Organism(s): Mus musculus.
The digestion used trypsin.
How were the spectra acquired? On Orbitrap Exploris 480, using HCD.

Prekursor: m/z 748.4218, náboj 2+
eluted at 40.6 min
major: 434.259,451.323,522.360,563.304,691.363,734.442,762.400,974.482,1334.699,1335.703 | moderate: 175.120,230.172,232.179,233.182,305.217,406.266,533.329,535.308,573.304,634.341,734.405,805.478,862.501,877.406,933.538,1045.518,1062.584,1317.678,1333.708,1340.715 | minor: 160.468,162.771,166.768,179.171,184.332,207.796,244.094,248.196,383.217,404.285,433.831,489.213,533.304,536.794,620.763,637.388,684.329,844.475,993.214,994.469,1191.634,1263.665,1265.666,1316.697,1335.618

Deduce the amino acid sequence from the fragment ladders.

The precursor, m/z 748.4218 with charge state 2+, has neutral mass 1494.829 Da.

y ladder, starting at 19.018 for water plus a proton, read from the C-terminus:
y1 451.323: +432.305 = K(+304.21)
y2 522.360: +71.037 = A
y3 637.388: +115.028 = D
y4 734.442: +97.054 = P
y5 805.478: +71.036 = A
y6 862.501: +57.023 = G
y7 933.538: +71.037 = A
y8 1062.584: +129.046 = E
MH+ exceeds the last y ion by 433.25, corresponding to E with the terminal +304.21

In the b series, reading runs from the N-terminus and begins at a proton (1.007):
b1 434.259: +433.252 = E with the terminal +304.21
b2 563.304: +129.045 = E
b3 634.341: +71.037 = A
b4 691.363: +57.022 = G
b5 762.400: +71.037 = A
b7 974.482: +212.082 = a gap that may be D + P (this step gives no order)
b8 1045.518: +71.036 = A
End of the b ladder to MH+ - H2O: 432.31 = K(+304.21)

The matching sequence is (+304.21)-EEAGAPDAK(+304.21), which has a calculated mass of 1494.818 Da.

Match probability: 0.99
Peak annotations: 451.323: y_1, 522.360: y_2, 637.388: y_3, 734.442: y_4, 805.478: y_5, 862.501: y_6, 933.538: y_7, 1062.584: y_8, 434.259: b_1, 563.304: b_2, 634.341: b_3, 691.363: b_4, 762.400: b_5, 974.482: b_7, 1045.518: b_8, 406.266: a_1, 535.308: a_2, 734.405: a_5, 305.217: whole tag